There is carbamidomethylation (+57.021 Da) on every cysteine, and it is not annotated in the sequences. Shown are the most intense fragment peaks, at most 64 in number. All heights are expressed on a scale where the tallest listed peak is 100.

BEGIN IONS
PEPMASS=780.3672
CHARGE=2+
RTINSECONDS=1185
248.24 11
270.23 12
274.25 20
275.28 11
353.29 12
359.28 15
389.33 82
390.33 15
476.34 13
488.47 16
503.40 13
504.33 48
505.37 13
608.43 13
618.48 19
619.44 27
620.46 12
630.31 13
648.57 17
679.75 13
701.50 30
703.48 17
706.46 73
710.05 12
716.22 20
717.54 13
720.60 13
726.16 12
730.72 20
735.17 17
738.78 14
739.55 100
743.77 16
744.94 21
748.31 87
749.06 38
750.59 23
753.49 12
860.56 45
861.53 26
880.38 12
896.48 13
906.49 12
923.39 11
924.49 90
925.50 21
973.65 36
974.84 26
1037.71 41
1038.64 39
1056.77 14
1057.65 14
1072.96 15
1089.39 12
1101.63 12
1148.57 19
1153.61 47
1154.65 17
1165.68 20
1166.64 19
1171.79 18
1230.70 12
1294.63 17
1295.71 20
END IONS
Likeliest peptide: EK[Label:13C(6)15N(2)]EQLM[Oxidation]ASDDFGR[Label:13C(6)15N(4)]
Estimated probability: 99%
Monoisotopic mass: 1558.7052 Da
Precursor mass error: +9.4 ppm
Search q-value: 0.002
Source protein: Spectrin alpha chain, non-erythrocytic 1 (Sptan1, P16546)
Residues: 273-285
Organism: Mus musculus
Measured neutral mass: 1558.720 Da
Order not fixed by the main ion series: M6-A7, S8-D9, F11-R13
Ions assigned: 248.24 (b2-H2O); 389.33 (y3); 390.33 (y3 isotope); 504.33 (y4); 608.43 (a5); 618.48 (b5-H2O); 619.44 (y5 or b5-NH3); 706.46 (y6); 716.22 (y12++); 906.49 (y8-H2O); 924.49 (y8); 925.50 (y8 isotope); 1037.71 (y9); 1153.61 (b10-H2O); 1165.68 (y10); 1171.79 (b10); 1294.63 (y11)

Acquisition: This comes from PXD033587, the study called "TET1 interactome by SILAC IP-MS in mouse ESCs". Organism of origin: Mus musculus. Experimental condition: material: embryonic stem cells; silac mix: empty vector IP (light) vs Tet1 FLAG IP (heavy). Proteins were proteolysed with trypsin. Note that the data were acquired on LTQ Orbitrap Velos with CID fragmentation. Expect fragment mass errors of up to 0.5 m/z.